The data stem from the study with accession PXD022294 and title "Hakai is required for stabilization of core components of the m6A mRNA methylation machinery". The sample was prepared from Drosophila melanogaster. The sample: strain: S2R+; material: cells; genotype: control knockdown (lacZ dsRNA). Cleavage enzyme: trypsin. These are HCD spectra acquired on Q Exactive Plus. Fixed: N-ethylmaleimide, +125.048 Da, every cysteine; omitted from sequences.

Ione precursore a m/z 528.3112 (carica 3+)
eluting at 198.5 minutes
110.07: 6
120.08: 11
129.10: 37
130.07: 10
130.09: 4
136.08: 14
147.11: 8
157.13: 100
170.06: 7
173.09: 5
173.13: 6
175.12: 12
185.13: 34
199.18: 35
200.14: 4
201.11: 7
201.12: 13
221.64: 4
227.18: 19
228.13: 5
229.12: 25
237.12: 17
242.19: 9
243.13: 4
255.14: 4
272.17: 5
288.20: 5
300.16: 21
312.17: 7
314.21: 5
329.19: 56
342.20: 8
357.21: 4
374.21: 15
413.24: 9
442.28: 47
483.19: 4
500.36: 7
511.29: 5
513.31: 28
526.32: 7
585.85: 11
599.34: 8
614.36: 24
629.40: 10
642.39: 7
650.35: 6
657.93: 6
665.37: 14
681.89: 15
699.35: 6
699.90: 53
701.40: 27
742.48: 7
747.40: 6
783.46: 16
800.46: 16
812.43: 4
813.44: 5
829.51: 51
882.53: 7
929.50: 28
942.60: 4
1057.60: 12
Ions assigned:
- y1, 175.12
- y2, 272.17
- y3, 329.19
- y4, 442.28
- y4^2, 221.64
- y5, 513.31
- y6, 614.36
- y7, 701.40
- y8, 800.46
- y9, 929.50
- y10, 1057.60
- y11^2, 585.85
- y12^2, 642.39
- y13^2, 699.90
- b2, 185.13
- b3, 300.16
- b4, 413.24
- b5, 526.32
- b7, 783.46
- b8, 882.53
- y2-NH3, 255.14
- y3-NH3, 312.17
- a2, 157.13
- TA internal, 173.09
- LL-CO internal, 199.18
- ID-CO internal, 201.12
- LL internal, 227.18
- ID internal, 229.12
- LK internal, 242.19
- IDL internal, 342.20
- KEV internal, 357.21
Best hit: AIDLLKEVSTALGPR (prob. 99%)
Modifications: none
Chemical formula: C70H123N19O22
Theoretical neutral mass: 1581.9090 Da
Precursor mass error: +1.7 ppm
Matched intensity: 67%
Backbone bonds with an ion: 13 of 14
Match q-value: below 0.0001
From protein: Probable ubiquitin carboxyl-terminal hydrolase FAF (faf, P55824)
Species: Drosophila melanogaster
Measured neutral mass: 1581.912 Da